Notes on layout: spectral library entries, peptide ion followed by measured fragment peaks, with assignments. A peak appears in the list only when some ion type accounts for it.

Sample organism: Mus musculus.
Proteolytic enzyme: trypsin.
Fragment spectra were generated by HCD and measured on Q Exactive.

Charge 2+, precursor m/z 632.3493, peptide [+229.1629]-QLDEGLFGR
101.072,6 (Q immonium); 112.087,15 (R-NH3 immonium); 120.081,63 (F immonium); 157.109,5 (y1-H2O); 158.093,39 (y1-NH3);
175.119,43 (y1); 205.097,5 (internal FG); 215.114,19 (y2-NH3); 230.171,100 (tag ion); 232.141,10 (y2);
300.156,4 (internal EGL); 302.098,6 (internal DEG); 330.234,26 (a1); 358.229,47 (b1); 362.183,24 (y3-NH3);
379.209,7 (y3); 415.183,5 (internal LDEG); 443.319,5 (a2); 471.313,17 (b2); 549.315,46 (y5);
569.313,4 (b3-NH3); 586.341,72 (b3); 623.836,6 (parent-NH3^2+); 660.348,13 (y6-H2O); 678.358,76 (y6);
687.388,5 (a4); 715.383,14 (b4); 772.404,43 (b5); 793.384,11 (y7); 857.494,20 (a6);
885.489,28 (b6); 906.470,14 (y8)
Confidence: very high, 99%

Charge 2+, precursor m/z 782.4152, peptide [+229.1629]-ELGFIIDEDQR
112.087,4 (R-NH3 immonium); 120.081,5 (F immonium); 157.108,5 (y1-H2O); 158.092,6 (y1-NH3); 175.119,19 (y1);
230.170,33 (tag ion); 245.077,3 (internal DE); 285.167,8 (y2-H2O); 286.151,18 (y2-NH3); 303.178,100 (y2);
318.181,2 (internal LGF); 331.218,16 (a1); 359.213,30 (b1); 418.205,2 (y3); 431.265,2 (internal LGFI);
444.300,5 (a2); 472.297,10 (b2); 529.319,16 (b3); 547.247,13 (y4); 648.392,13 (a4);
676.387,24 (b4); 775.358,2 (y6); 789.471,14 (b5); 902.554,4 (b6); 1017.581,10 (b7);
1092.528,4 (y9); 1205.615,2 (y10); 1206.613,3 (y10 13C); 1261.654,5 (b9)
Confidence: very high, 99%

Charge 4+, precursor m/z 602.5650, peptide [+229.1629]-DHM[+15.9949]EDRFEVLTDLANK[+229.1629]
110.072,5 (H immonium); 201.124,14 (internal EV-CO); 217.082,7 (internal TD); 229.119,4 (internal EV); 230.171,89 (tag ion);
241.632,4 (b2^2+); 345.198,49 (b1); 376.276,54 (y1); 435.863,10 (b8^3+); 454.261,9 (a2);
468.885,4 (b9^3+); 473.293,31 (y2-NH3); 482.257,12 (b2); 490.319,100 (y2); 544.330,10 (y3-NH3);
561.357,51 (y3); 644.286,4 (b8-H2O^2+); 644.784,6 (b8-NH3^2+); 653.291,41 (b8^2+); 702.825,30 (b9^2+);
759.366,8 (b10^2+); 809.362,6 (b5-CH4SO); 816.451,4 (y12-H2O^2+); 867.404,18 (b12^2+)
Confidence: very high, 99%

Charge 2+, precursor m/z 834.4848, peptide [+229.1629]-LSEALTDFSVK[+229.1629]
120.081,5 (F immonium); 217.082,3 (internal SE); 230.170,100 (tag ion); 288.119,3 (internal SEA); 315.260,22 (a1);
343.255,30 (b1); 359.249,1 (y1-NH3); 376.276,48 (y1); 401.204,1 (internal SEAL); 402.292,4 (a2);
412.276,2 (b2-H2O); 430.287,18 (b2); 475.345,14 (y2); 531.335,11 (a3); 541.319,4 (b3-H2O);
559.330,34 (b3); 562.377,15 (y3); 602.371,6 (a4); 630.367,33 (b4); 691.435,1 (y4-H2O);
709.445,36 (y4); 715.455,4 (a5); 743.451,15 (b5); 824.473,7 (y5); 844.499,6 (b6);
925.520,10 (y6); 941.518,2 (b7-H2O); 959.526,27 (b7); 1038.606,5 (y7); 1078.600,1 (a8);
1106.596,5 (b8); 1109.642,4 (y8); 1165.629,2 (a9); 1175.618,3 (b9-H2O); 1193.625,3 (b9);
1238.683,1 (y9); 1274.682,3 (b10-H2O); 1325.717,5 (y10)
Confidence: very high, 99%

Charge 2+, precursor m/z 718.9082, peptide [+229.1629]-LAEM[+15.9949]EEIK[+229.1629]
230.170,98 (tag ion); 315.260,23 (a1); 343.254,34 (b1); 376.276,40 (y1); 386.297,4 (a2);
414.292,22 (b2); 489.360,19 (y2); 515.340,9 (a3); 543.335,23 (b3); 618.403,10 (y3);
626.372,7 (b4-CH4SO); 686.908,100 (parent-CH4SO^2+); 747.444,7 (y4); 755.416,8 (b5-CH4SO); 830.482,12 (y5-CH4SO);
884.456,21 (b6-CH4SO); 959.528,7 (y6-CH4SO); 997.544,7 (b7-CH4SO); 1030.563,13 (y7-CH4SO)
Confidence: very high, 99%

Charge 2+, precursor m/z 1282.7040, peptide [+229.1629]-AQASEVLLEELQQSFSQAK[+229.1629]
120.081,9 (F immonium); 216.098,4 (internal QS); 230.171,100 (tag ion); 242.151,3 (internal LQ); 243.134,3 (internal LE);
273.213,24 (a1); 301.208,44 (b1); 316.150,2 (internal SEV); 372.178,3 (internal LEE); 376.276,56 (y1);
401.271,17 (a2); 429.267,53 (b2); 447.313,39 (y2); 472.310,13 (a3); 500.303,27 (b3);
557.362,2 (y3-H2O); 558.346,3 (y3-NH3); 559.343,11 (a4); 569.325,3 (b4-H2O); 575.373,12 (y3);
587.336,23 (b4); 662.404,29 (y4); 688.384,21 (a5); 698.370,3 (b5-H2O); 716.378,88 (b5);
787.450,8 (a6); 809.472,12 (y5); 815.447,62 (b6); 896.504,18 (y6); 928.532,42 (b7);
1007.533,3 (y7-NH3); 1024.562,11 (y7); 1041.613,16 (b8); 1135.595,4 (y8-NH3); 1152.617,9 (y8);
1170.655,8 (b9); 1265.703,4 (y9); 1299.695,9 (b10); 1300.701,11 (b10 13C); 1394.737,2 (y10);
1395.757,7 (b11-NH3)
Confidence: very high, 99%